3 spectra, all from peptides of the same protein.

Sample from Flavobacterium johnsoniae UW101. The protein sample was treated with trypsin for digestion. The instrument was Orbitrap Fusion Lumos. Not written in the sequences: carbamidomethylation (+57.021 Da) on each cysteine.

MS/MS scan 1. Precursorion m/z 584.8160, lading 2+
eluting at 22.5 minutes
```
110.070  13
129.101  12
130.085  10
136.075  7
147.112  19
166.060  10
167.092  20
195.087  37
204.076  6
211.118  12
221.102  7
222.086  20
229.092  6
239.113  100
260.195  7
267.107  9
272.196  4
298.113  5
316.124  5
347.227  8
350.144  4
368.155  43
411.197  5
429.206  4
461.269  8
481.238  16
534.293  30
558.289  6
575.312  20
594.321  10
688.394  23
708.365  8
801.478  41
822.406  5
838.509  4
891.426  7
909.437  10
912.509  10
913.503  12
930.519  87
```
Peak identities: 147.112 [y1 +K], 260.195 [y2 +I], 347.227 [y3 +S], 461.269 [y4 +N], 575.312 [y5 +N], 688.394 [y6 +I], 801.478 [y7 +L], 930.519 [y8 +E], 534.293 [y9(2+) +H], 239.113 [b2 +TH], 368.155 [b3 +E], 481.238 [b4 +L], 594.321 [b5 +I], 708.365 [b6 +N], 822.406 [b7 +N], 909.437 [b8 +S], 129.101 [y1-H2O], 130.085 [y1-NH3], 558.289 [y5-NH3], 912.509 [y8-H2O], 221.102 [b2-H2O], 350.144 [b3-H2O], 891.426 [b8-H2O], 211.118 [a2], 229.092 [int(NN)], 267.107 [int(HE)], 298.113 [int(NNS-H2O)], 316.124 [int(NNS)], 429.206 [int(INNS)], 110.070 [Imm-H]
Candidate: THELINNSIK
ID confidence: confident, 99%

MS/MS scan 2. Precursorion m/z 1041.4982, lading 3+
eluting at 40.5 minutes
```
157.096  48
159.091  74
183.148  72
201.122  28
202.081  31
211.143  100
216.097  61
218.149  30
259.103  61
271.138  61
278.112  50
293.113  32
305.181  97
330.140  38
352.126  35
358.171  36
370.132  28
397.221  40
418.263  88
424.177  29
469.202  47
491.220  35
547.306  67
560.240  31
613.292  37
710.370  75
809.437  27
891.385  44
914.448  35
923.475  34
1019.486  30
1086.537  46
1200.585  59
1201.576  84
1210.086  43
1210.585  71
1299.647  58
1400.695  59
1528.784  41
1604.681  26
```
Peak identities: 218.149 [y2 +AK], 305.181 [y3 +S], 418.263 [y4 +L], 547.306 [y5 +E], 710.370 [y6 +Y], 809.437 [y7 +V], 923.475 [y8 +N], 1086.537 [y9 +Y], 1200.585 [y10 +N], 1299.647 [y11 +V], 1400.695 [y12 +T], 1528.784 [y13 +K], 1210.086 [y20(2+)], 157.096 [b2 +VG], 271.138 [b3 +N], 358.171 [b4 +S], 1201.576 [b11], 201.122 [y2-NH3], 469.202 [b5-NH3], 183.148 [int(PL-CO)], 202.081 [int(NS)], 211.143 [int(PL)], 216.097 [int(SQ)], 259.103 [int(GNS)], 278.112 [int(NY)], 293.113 [int(YE)], 330.140 [int(NSQ)], 397.221 [int(PLW)], 491.220 [int(VNYN)], 613.292 [int(PLWTD)], 159.091 [Imm-W], 1210.585 [y20(2+) iso1]
Candidate: VGNSQFAPLWTDYDKTVNYNVYELSAK
ID confidence: confident, 99%

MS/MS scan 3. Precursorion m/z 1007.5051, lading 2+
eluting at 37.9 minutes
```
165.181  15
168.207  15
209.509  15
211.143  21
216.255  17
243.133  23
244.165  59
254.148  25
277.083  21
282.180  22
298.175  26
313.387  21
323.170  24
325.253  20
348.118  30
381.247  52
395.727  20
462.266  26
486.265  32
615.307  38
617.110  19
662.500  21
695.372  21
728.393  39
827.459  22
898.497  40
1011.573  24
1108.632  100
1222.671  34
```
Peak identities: 244.165 [y2 +PK], 486.265 [y4 +NQ], 615.307 [y5 +E], 728.393 [y6 +I], 827.459 [y7 +V], 898.497 [y8 +A], 1011.573 [y9 +L], 1108.632 [y10 +P], 1222.671 [y11 +N], 298.175 [b3-H2O], 211.143 [int(PL)], 243.133 [int(IE)], 277.083 [int(EM[Oxidation])], 282.180 [int(PLA)], 348.118 [int(EM[Oxidation]A)], 381.247 [int(PLAV)]
Candidate: LTTEM[Oxidation]AENPLAVIENQPK
ID confidence: confident, 99%

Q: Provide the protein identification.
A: alpha-L-rhamnosidase (Fjoh_4085, A5FCH3).

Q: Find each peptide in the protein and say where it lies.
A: LTTEMAENPLAVIENQPK (28-45), VGNSQFAPLWTDYDKTVNYNVYELSAK (218-244), THELINNSIK (499-508).

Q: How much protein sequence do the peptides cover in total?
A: The peptides cover 55 of the 926 residues, i.e. 6%.